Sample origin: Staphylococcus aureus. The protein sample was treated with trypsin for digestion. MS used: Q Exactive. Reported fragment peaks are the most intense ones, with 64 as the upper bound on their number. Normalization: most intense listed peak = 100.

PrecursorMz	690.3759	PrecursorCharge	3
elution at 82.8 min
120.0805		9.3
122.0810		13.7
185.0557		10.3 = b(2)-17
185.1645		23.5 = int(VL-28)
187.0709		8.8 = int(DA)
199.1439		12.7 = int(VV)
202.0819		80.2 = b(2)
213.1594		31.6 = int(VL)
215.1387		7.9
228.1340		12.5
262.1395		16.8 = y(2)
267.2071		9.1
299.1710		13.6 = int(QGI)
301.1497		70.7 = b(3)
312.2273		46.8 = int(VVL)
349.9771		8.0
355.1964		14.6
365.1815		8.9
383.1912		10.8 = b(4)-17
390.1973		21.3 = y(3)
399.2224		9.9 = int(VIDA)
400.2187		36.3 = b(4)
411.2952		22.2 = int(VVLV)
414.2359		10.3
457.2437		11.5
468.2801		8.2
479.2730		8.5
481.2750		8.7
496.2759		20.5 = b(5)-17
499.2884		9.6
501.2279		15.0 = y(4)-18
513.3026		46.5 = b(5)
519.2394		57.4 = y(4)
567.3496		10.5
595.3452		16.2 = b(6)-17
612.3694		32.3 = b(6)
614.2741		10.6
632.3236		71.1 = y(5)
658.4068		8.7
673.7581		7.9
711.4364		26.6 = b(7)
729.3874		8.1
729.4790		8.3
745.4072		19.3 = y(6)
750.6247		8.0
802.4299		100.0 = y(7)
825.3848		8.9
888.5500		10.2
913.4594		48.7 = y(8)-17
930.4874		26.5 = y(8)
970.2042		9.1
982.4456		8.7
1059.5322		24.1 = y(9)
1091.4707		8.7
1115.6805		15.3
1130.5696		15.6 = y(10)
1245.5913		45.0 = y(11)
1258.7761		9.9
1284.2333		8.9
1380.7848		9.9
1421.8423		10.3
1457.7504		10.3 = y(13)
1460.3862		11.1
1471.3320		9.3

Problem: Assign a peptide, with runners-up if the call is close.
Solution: SNVVLVVIDAEQGIIEQDK (0.99)

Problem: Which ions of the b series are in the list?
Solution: b2, b3, b4, b5, b6 and b7.

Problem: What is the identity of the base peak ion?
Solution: It is y(7) at m/z 802.4299: the last 7 residues (GIIEQDK), charge 1+.